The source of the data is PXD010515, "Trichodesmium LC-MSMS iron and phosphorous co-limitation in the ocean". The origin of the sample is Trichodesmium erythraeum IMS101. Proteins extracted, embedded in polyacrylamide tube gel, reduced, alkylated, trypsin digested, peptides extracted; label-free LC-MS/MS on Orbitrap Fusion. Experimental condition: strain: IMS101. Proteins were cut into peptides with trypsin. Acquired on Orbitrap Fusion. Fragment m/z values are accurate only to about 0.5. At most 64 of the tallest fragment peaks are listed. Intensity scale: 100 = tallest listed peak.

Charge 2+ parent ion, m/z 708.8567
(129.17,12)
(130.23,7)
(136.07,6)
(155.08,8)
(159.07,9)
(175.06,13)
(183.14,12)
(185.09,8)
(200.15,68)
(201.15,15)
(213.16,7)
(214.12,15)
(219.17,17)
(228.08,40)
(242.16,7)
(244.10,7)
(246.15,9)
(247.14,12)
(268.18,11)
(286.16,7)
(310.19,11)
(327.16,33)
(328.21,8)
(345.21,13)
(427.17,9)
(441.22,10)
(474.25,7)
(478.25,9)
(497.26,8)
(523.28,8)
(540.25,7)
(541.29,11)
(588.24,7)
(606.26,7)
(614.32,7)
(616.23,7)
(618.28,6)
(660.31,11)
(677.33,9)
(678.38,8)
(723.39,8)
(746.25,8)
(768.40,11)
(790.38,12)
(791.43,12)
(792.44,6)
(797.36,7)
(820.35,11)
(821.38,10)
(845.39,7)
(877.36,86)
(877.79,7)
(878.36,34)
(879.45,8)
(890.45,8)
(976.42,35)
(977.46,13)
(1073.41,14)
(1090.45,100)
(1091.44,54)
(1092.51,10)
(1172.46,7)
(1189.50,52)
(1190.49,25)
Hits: {"NLVNVGC(cam)WEVAR": "high"}
Mods: carbamidomethylation on C7
Molecular formula: C61H97N19O18S
Matched intensity: 62%
Protein: Alpha-1,4 glucan phosphorylase (Tery_0218, Q119W7)
Protein positions: 101-112
Organism: Trichodesmium erythraeum
Measured neutral mass: 1415.699 Da
Residues the ladder does not order: N1-L2
Ion assignments:
* 1090.45 = y9
* 877.36 = y7
* 200.15 = a2
* 1091.44 = y9+i
* 1189.50 = y10
* 228.08 = b2
* 976.42 = y8
* 327.16 = b3
* 1190.49 = y10+i
* 1073.41 = y9-NH3
* 345.21 = y3
* 977.46 = y8+i
* 175.06 = y1
* 310.19 = b3-NH3
* 660.31 = y5
* 820.35 = y6
* 441.22 = b4
* 159.07 = imm(W)
* 246.15 = y2
* 523.28 = b5-NH3
* 540.25 = b5
* 1172.46 = y10-NH3
* 474.25 = y4